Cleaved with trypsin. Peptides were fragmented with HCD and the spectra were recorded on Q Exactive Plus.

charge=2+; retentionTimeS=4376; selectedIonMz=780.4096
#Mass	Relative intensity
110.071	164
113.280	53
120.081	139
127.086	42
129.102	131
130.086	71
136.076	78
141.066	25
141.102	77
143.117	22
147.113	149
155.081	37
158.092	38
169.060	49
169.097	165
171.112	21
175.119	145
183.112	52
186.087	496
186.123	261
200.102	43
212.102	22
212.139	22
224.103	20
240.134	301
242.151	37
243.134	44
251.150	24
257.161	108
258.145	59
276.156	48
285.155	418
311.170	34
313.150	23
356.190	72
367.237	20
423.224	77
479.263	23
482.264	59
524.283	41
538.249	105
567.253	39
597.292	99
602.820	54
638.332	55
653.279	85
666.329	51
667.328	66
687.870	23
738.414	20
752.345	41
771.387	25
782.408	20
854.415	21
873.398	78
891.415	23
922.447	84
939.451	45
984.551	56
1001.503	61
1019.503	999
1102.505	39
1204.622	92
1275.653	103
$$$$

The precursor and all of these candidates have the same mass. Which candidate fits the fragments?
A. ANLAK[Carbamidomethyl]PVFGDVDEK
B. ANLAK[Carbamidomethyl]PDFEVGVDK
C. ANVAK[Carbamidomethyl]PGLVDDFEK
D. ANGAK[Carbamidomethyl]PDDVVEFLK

It is C, ANVAK[Carbamidomethyl]PGLVDDFEK. Matches (b and y ions) = 4 for A, 3 for B, 16 for C and 3 for D.

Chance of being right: 90%
Ions assigned: 1019.503 is y9+; 186.087 is b2+; 285.155 is b3+; 147.113 is y1+; 120.081 is F immonium; 129.102 is y1-H2O+; 257.161 is a3+; 538.249 is y4+; 1275.653 is y11+; 597.292 is internal-PGLVDD; 1204.622 is y10+; 653.279 is y5+; 922.447 is y8+; 423.224 is y3+; 356.190 is b4+; 130.086 is y1-NH3+; 1001.503 is y9-H2O+; 482.264 is internal-PGLVD; 258.145 is y2-H2O+; 638.332 is y11++; 602.820 is y10++; 169.060 is b2-NH3+; 276.156 is y2+; 127.086 is internal-PG-CO; 524.283 is b5-NH3+; 752.345 is y6+; 158.092 is a2+; 155.081 is internal-PG; 687.870 is y12++; 143.117 is internal-VA-CO; 171.112 is internal-VA; 367.237 is internal-PGLV